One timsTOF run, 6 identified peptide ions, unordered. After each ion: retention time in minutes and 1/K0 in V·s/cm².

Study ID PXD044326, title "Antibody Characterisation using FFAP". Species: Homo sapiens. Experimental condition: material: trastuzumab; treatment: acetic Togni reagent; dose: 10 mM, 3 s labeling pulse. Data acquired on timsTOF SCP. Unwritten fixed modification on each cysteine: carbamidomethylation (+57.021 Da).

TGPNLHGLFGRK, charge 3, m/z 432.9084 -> 1/K0 0.731, RT 18.5 min
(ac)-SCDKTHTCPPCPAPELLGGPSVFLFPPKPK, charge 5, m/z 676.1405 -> 1/K0 0.912, RT 31.4 min
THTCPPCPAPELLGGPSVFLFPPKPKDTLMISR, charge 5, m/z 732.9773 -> 1/K0 0.816, RT 32.8 min
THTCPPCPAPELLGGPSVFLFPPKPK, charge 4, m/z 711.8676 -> 1/K0 0.917, RT 33.5 min
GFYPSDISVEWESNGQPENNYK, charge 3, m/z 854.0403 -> 1/K0 0.937, RT 29.7 min
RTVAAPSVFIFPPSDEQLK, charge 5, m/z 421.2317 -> 1/K0 0.770, RT 30.2 min